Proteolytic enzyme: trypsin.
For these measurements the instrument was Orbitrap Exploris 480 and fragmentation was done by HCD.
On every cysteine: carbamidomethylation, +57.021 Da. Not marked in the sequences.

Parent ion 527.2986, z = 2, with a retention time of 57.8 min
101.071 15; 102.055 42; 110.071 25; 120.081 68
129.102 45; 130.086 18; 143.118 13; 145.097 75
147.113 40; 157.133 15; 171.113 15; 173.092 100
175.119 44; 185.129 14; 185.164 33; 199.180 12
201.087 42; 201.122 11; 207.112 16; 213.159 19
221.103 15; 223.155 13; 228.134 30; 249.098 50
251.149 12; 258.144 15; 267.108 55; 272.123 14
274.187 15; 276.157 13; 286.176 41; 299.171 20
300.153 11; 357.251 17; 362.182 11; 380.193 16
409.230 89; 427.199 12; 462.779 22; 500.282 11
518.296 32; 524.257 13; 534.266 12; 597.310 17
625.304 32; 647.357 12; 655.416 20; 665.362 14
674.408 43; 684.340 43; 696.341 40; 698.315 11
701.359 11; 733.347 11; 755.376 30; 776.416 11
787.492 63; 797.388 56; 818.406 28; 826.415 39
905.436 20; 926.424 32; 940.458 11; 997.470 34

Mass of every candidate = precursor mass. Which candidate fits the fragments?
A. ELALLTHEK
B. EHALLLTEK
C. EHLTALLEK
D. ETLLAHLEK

(C)

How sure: secure, 99%
Fragment annotation: 787.492 (y7); 267.108 (b2); 249.098 (b2-H2O); 129.102 (y1-H2O); 674.408 (y6); 102.055 (a1); 147.113 (y1); 518.296 (prec-H2O++); 110.071 (immonium H); 462.779 (y8++); 130.086 (y1-NH3); 380.193 (b3); 258.144 (y2-H2O); 665.362 (b6); 276.157 (y2); 647.357 (b6-H2O); 534.266 (b5-H2O); 362.182 (b3-H2O)
Likely co-fragmented peptide: TALVAEAETATDPHR (3+, m/z 527.93): 173.092 (b2); 175.119 (y1); 286.176 (b3); 409.230 (y3); 524.257 (y4); 625.304 (y5); 696.341 (y6); 797.388 (y7); 997.470 (y9)